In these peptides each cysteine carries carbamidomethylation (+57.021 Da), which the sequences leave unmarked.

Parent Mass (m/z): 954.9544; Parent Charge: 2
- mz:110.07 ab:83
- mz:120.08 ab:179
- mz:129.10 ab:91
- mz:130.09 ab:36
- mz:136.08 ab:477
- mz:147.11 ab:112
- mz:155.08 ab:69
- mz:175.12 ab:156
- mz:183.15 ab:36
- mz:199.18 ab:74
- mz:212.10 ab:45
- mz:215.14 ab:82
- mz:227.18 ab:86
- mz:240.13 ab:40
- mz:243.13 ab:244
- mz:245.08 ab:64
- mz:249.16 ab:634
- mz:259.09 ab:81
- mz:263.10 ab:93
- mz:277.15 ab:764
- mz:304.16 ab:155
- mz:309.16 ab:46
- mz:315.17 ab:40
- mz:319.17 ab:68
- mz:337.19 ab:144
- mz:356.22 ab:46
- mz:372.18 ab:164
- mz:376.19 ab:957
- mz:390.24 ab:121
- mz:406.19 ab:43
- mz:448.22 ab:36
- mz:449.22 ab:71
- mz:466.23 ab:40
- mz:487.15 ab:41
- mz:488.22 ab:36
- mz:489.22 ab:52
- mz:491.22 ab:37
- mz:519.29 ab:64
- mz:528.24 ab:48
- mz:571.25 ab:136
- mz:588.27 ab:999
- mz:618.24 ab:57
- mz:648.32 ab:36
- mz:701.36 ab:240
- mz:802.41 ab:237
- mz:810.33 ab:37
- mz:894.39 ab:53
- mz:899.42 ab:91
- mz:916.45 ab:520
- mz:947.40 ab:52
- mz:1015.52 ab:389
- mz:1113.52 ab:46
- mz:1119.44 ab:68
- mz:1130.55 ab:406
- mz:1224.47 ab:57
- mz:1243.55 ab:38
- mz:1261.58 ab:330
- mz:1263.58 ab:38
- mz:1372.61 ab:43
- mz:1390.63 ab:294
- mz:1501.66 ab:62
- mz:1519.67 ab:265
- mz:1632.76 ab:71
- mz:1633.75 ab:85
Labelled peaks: 588.27 y_6, 376.19 y_4, 277.15 b_2, 249.16 a_2, 916.45 y_9, 136.08 imm(Y), 1130.55 y_11, 1015.52 y_10, 1261.58 y_12, 1390.63 y_13, 1519.67 y_14, 243.13 internal LE, 701.36 y_7, 802.41 y_8, 372.18 internal LEE, 175.12 y_1, 571.25 y_6-NH3, 390.24 b_3, 899.42 y_9-NH3, 227.18 internal LL, 1633.75 y_15 iso1, 215.14 internal TL, 259.09 internal EE, 199.18 internal LL-CO, 1632.76 y_15, 319.17 y_3, 519.29 b_4, 1501.66 y_14-H2O, 894.39 b_7, 356.22 internal LLE, 1113.52 y_11-NH3, 1372.61 y_13-H2O, 315.17 internal VNT, 491.22 y_5, 648.32 b_5
Best hit: YLLEEMDVNTLPDGGSR (99%)
Molecular formula: C81H129N21O30S | Error: +0.4 ppm | Share of listed intensity explained: 81% | Bonds covered: 14 of 16 | Neutral mass: 1907.894 Da

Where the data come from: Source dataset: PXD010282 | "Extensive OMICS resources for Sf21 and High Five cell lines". Species in the dataset: Spodoptera frugiperda and Trichoplusia ni. Conditions of this sample: strain: Sf21; material: cells; extract: tryptic peptides, high pH reversed-phase prefractionated; method: MaxQuant Andromeda peak list, HCD FTMS. Protease used: trypsin. The software merged each recognised isotope cluster into one peak at charge 1.